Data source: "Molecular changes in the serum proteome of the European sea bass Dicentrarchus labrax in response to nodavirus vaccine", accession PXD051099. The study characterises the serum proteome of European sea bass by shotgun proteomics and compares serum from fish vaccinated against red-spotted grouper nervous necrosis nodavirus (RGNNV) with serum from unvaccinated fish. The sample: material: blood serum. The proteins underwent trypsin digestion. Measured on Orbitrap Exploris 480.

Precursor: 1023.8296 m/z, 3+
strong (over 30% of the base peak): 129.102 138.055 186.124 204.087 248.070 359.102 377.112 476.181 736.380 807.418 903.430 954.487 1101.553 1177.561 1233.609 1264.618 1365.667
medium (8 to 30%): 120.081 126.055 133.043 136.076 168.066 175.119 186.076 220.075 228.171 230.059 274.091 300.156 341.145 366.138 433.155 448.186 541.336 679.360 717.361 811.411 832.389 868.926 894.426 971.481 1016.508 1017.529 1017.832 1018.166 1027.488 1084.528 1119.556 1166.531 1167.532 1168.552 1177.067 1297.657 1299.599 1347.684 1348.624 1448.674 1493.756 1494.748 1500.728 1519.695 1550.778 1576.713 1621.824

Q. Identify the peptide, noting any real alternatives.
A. {"C(+57.02)SEVKIDAITTDDAGKTYFFAGPIYMR": "very high"}

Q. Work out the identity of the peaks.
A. 120.08 = imm F, 133.04 = a1, 136.08 = imm Y, 175.12 = y1, 186.12 = int(GK), 220.08 = a2, 228.17 = int(VK), 230.06 = b2-H2O, 248.07 = b2, 300.16 = int(IDA), 359.10 = b3-H2O, 377.11 = b3, 433.16 = int(TTDD), 448.19 = a4, 476.18 = b4, 679.36 = y5, 717.36 = b6, 736.38 = y6, 807.42 = y7, 811.41 = y14 2+, 832.39 = b7, 868.93 = y15 2+, 894.43 = b17-H2O 2+, 903.43 = b8, 954.49 = y8, 1016.51 = b9, 1017.83 = parent-H2O 3+, 1018.17 = parent-H2O 3+ isotope, 1027.49 = y18 2+, 1084.53 = y9-NH3, 1101.55 = y9, 1119.56 = y20 2+, 1168.55 = y21-NH3 2+, 1177.07 = y21 2+, 1177.56 = y21 2+ isotope, 1233.61 = y22 2+, 1264.62 = y10, 1297.66 = y23 2+, 1365.67 = y11, 1493.76 = y12, 1494.75 = y12 isotope, 1519.70 = b14, 1550.78 = y13, 1576.71 = b15, 1621.82 = y14